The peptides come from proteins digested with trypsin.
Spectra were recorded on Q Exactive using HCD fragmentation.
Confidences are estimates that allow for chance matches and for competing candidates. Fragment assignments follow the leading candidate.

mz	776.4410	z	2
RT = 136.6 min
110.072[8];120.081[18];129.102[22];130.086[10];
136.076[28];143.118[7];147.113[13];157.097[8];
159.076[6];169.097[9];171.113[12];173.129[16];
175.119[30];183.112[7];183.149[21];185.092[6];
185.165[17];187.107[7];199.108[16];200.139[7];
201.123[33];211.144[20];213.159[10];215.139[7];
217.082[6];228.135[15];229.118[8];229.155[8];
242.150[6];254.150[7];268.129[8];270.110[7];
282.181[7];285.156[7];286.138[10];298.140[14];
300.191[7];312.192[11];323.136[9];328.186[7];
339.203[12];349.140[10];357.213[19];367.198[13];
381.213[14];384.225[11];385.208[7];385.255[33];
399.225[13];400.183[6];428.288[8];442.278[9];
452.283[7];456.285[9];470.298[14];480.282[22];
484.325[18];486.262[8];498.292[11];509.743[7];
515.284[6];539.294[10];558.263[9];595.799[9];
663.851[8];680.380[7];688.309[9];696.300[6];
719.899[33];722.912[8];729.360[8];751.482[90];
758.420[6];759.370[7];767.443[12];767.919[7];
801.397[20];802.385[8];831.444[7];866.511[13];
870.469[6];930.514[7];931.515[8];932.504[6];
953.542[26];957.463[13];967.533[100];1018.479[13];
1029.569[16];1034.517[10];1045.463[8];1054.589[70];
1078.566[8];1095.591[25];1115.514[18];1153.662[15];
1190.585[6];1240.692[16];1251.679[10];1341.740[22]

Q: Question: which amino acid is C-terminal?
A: Arginine, written R.

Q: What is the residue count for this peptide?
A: Length: 15 residues.

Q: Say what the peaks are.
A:
y7+ 751.482
y10+ 1054.589
y14++ 719.899
y3+ 385.255
y1+ 175.119
y9+ 953.542
y13+ 1341.740
b5-H2O+ 480.282
a2+ 183.149
b8+ 801.397
b2+ 211.144
y4+ 484.325
y12+ 1240.692
y11+ 1153.662
a5+ 470.298
b4-H2O+ 381.213
b4+ 399.225
y8+ 866.511
precursor-H2O++ 767.443
b5+ 498.292
b3+ 312.192
PTS internal 286.138
PTSVT internal 486.262
PTS-H2O internal 268.129
PTSV internal 385.208

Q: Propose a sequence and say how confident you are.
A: LPTSVTSDPAVVPLR
Confidence in the match: 99%
Competing matches: none close

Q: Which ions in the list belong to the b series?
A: b2, b3, b4, b5 and b8.

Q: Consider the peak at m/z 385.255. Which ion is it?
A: Ion y3+ is the peak at m/z 385.255: the last 3 residues (PLR), charge 1+.

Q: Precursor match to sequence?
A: Using the theoretical m/z of 776.4407, one obtains an error of +0.4 ppm.